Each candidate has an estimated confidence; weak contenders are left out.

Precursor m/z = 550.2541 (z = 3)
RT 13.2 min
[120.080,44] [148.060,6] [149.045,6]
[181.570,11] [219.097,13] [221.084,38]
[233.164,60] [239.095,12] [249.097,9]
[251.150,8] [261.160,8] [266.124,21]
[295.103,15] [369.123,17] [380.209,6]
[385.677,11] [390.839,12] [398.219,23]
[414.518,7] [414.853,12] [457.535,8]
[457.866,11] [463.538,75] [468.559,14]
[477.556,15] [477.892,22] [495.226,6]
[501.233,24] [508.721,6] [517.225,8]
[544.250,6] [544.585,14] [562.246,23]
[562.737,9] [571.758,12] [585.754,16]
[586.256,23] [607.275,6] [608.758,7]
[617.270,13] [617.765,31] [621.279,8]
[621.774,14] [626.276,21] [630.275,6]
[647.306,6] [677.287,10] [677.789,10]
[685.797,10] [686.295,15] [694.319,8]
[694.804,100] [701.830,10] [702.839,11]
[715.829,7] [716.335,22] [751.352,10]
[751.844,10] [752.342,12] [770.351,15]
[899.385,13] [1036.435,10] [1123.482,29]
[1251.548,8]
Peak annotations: 148.060 [y1], 219.097 [y2], 770.351 [y6], 385.677 [y6(2+)], 899.385 [y7], 1036.435 [y8], 1123.482 [y9], 562.246 [y9(2+)], 1251.548 [y10], 626.276 [y10(2+)], 694.804 [y11(2+)], 463.538 [y11(3+)], 501.233 [y12(3+)], 261.160 [b2], 398.219 [b3], 647.306 [b10(2+)], 715.829 [b11(2+)], 751.352 [b12(2+)], 752.342 [y6-H2O], 617.270 [y10-H2O(2+)], 617.765 [y10-NH3(2+)], 685.797 [y11-H2O(2+)], 686.295 [y11-NH3(2+)], 380.209 [b3-H2O], 233.164 [a2], 544.250 [precursor-H2O(3+)], 544.585 [precursor-NH3(3+)], 251.150 [LH internal], 266.124 [HQ internal], 120.080 [imm. F]
Top candidate: FLHQSHEEREHAE 0.99
PTMs: none
Formula: C70H101N23O24
Mass error: +0.9 ppm
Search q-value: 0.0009
Precursor neutral mass: 1647.740 Da
Cleavage: one end was not made by the enzyme

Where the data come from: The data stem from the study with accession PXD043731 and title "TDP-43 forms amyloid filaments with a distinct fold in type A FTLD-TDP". Sample source (organism): Homo sapiens. Protease for the digest: chymotrypsin. Recorded with HCD fragmentation (instrument: Orbitrap Eclipse).